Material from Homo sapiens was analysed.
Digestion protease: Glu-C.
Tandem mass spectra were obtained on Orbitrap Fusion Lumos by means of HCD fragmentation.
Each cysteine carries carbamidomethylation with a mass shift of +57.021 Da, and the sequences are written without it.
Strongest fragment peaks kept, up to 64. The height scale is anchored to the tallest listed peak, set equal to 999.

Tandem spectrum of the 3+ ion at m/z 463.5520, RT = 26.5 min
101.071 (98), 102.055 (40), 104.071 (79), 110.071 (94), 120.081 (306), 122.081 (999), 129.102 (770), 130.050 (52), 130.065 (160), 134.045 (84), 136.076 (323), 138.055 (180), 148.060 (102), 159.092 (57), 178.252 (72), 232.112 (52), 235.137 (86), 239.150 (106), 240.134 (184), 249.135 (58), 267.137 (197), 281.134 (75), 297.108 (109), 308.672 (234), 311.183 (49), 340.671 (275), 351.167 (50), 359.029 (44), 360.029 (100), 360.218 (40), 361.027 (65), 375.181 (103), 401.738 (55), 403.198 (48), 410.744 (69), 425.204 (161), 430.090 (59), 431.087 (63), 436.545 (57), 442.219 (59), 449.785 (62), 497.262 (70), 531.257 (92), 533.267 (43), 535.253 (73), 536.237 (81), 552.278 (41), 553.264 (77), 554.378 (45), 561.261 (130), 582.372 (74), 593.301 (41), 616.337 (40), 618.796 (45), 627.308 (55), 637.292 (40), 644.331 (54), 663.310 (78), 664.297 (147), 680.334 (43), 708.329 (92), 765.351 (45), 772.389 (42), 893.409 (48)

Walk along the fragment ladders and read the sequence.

With a charge of 3+, the precursor at m/z 463.5520 amounts to 1387.634 Da as a neutral molecule.

Here is the y series, read from the C-terminus and starting from water plus a proton (19.018):
y1 134.045: +115.027 = D
y2 297.108: +163.063 = Y
y3 425.204: +128.096 = K
y4 553.264: +128.060 = Q
Between the last y ion and the whole peptide (MH+): 835.38 = a gap, left open

b ions read from the N-terminal end; the starting point is a proton (1.007):
b 375.181: +374.174 = a gap, left open
b 561.261: +186.080 = W
b 708.329: +147.068 = F

Joining the ladders at b 708.329 and y 553.264: 128.06 = Q

Reading, N- to C-terminus: <374.174>WFQQKYD (unresolved stretches are given as masses).

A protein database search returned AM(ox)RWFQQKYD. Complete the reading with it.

AM(ox)R accounts for the 374.174 gap (calc. 374.174).
The peptide's calculated mass is 1387.634 Da.

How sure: 0.99
Annotated peaks:
134.045  y1
297.108  y2
425.204  y3
553.264  y4
375.181  b3
561.261  b4
281.134  b4²⁺
708.329  b5
535.253  y4-H2O
536.237  y4-NH3
663.310  y5-H2O
664.297  y5-NH3
311.183  b3-CH4SO
497.262  b4-CH4SO
644.331  b5-CH4SO
772.389  b6-CH4SO
533.267  a4
680.334  a5
442.219  precursor-CH4SO³⁺
637.292  internal M(ox)RWF
101.071  imm. Q
120.081  imm. F
136.076  imm. Y
159.092  imm. W